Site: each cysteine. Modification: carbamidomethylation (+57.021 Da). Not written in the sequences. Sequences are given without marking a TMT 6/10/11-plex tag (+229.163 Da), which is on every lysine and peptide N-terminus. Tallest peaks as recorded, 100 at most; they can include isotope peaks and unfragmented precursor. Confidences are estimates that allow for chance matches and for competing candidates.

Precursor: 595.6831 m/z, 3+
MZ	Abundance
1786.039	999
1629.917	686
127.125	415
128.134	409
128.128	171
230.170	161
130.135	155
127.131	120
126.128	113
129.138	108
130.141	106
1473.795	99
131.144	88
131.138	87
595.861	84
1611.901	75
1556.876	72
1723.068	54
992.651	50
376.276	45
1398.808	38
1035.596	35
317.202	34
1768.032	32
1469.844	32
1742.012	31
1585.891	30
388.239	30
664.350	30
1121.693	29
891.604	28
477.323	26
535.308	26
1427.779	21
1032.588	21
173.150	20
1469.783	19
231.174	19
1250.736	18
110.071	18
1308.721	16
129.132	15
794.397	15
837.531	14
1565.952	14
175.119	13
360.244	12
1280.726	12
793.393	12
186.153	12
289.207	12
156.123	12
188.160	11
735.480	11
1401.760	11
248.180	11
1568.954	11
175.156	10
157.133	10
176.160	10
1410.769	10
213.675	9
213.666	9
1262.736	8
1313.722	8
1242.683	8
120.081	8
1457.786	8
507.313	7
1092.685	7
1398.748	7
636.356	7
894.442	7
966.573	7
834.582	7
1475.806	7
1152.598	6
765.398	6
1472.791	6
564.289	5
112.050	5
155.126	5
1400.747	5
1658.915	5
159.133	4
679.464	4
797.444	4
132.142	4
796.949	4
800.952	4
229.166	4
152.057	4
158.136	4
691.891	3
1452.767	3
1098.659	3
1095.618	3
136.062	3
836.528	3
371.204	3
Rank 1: SAFEETGKTK, 90%
Modifications: only the fixed ones; Molecular formula: C71[13C]12H136N15[15N]3O24; Calculated mass: 1784.0288 Da; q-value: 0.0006; Organism: Homo sapiens
Fragment annotation: imm(F) 120.081 | reporter ion 126.128 | reporter ion 127.125 | reporter ion 127.131 | reporter ion 128.128 | reporter ion 128.134 | reporter ion 129.132 | reporter ion 129.138 | reporter ion 130.135 | reporter ion 130.141 | reporter ion 131.138 | reporter ion 131.144 | reporter ion iso1 132.142 | intact tag 230.170 | intact tag iso1 231.174 | a1 289.207 | b1 317.202 | a2 360.244 | y1 376.276 | b2 388.239 | y2 477.323 | a3 507.313 | b3 535.308 | a4 636.356 | b4 664.350 | a5 765.398 | b5 793.393 | y3 834.582 | y4 891.604 | b6 894.442 | y5 992.651 | y6 1121.693 | y7 1250.736 | a8 1280.726 | b8 1308.721

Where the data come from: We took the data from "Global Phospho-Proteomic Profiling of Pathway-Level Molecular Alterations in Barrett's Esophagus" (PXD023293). Sampled organism(s): Homo sapiens. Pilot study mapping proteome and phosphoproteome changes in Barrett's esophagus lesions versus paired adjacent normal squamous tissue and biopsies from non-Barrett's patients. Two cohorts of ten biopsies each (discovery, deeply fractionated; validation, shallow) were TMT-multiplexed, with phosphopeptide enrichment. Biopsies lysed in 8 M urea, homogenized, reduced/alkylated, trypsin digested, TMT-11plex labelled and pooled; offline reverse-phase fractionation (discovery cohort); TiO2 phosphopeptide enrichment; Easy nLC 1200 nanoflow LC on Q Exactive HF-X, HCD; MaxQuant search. Recorded for this sample: material: esophageal biopsy; multiplexed: Barrett's esophagus, paired adjacent normal and non-Barrett's control biopsies. Peptides were generated by digestion with trypsin. Which instrument? Q Exactive HF-X. These are deconvoluted peaks, so an ion of higher charge, the precursor included, can appear at its 1+ m/z.